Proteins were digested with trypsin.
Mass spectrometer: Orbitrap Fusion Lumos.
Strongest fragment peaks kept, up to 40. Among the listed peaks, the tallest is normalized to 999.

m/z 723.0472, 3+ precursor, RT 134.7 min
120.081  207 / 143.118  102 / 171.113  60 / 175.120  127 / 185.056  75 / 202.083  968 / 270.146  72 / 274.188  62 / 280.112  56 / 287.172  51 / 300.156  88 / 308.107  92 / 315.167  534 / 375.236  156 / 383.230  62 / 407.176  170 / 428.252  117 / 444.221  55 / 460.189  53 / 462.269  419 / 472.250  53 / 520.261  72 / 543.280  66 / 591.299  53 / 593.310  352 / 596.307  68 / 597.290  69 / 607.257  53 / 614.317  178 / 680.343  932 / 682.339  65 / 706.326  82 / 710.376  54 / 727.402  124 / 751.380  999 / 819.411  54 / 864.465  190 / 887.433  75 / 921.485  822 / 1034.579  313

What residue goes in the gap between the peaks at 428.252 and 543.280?
The residue mass of aspartate (D) is 115.027, which matches the gap of 115.028.

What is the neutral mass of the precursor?
By the relation M = (m/z − 1.00728) × 3, M is 2166.120 Da.

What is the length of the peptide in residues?
Number of residues: 20.

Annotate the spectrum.
751.38 = y7, 202.08 = b2, 680.34 = y6, 921.49 = y9, 315.17 = b3, 462.27 = y4, 593.31 = y5, 1034.58 = y10, 120.08 = Imm-F, 864.47 = y8, 614.32 = b6, 407.18 = internal C[+57.0215]FV, 375.24 = y3, 175.12 = y1, 727.40 = b7, 428.25 = b4, 143.12 = internal LG-CO, 308.11 = internal C[+57.0215]F, 300.16 = internal LDA, 185.06 = b2-NH3, 887.43 = b8, 520.26 = internal IC[+57.0215]FV, 597.29 = b6-NH3, 596.31 = b6-H2O, 543.28 = b5, 274.19 = y2, 171.11 = internal LG, 280.11 = internal C[+57.0215]F-CO, 710.38 = b7-NH3, 460.19 = internal DAIC[+57.0215], 287.17 = a3

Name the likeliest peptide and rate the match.
SNILDAIC[+57.0215]FVLGIASMSTVR [99%]

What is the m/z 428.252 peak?
The ion b4 gives the peak at m/z 428.252; it corresponds to the first 4 residues (SNIL), charge 1+.

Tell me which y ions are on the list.
y1, y2, y3, y4, y5, y6, y7, y8, y9 and y10.